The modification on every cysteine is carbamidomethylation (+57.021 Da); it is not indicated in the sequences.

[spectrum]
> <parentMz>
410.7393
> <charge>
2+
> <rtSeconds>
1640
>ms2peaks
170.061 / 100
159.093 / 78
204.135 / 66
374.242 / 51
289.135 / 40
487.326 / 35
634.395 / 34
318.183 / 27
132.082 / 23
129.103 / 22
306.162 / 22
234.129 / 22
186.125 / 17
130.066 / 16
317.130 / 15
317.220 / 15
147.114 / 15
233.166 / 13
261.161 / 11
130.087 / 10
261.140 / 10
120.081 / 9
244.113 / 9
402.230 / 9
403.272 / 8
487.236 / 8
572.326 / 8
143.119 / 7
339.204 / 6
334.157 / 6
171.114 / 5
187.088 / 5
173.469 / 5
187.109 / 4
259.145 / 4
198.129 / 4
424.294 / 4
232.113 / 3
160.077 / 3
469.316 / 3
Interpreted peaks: y1 = 147.114, y2 = 204.135, y3 = 317.220, y4 = 374.242, y5 = 487.326, y6 = 634.395, b2 = 334.157, y1-H2O = 129.103, y1-NH3 = 130.087, y2-H2O = 186.125, y2-NH3 = 187.109, a2 = 306.162, parent-NH3++ = 402.230, int(IG-CO) = 143.119, int(IG) = 171.114, int(FI-CO) = 233.166, int(FI) = 261.161, int(FIG) = 318.183, Imm-F = 120.081, Imm-W = 159.093
First choice: WFIGIGK, probability 99%
Modified residues: none
Formula: C42H61N9O8
Precursor error: -0.3 ppm
Backbone bonds with an ion: 6 of 6
Stretches of unproven order: none

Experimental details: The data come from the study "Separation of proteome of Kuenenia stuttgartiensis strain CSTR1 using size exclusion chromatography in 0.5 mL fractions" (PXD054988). Organism(s): Candidatus Kuenenia stuttgartensis. Cell extract of the anammox bacterium Kuenenia stuttgartiensis strain CSTR1 was separated by size exclusion chromatography into 0.5 mL fractions. Each fraction and the crude extract were analysed by shotgun proteomics to map protein elution profiles. The sample: run type: fraction series; strain: CSTR1; material: cell extract; extract: size exclusion fraction F4 (0.5 mL); fraction: F4. Digestion: trypsin. MS instrument: Orbitrap Fusion | fragmentation: HCD.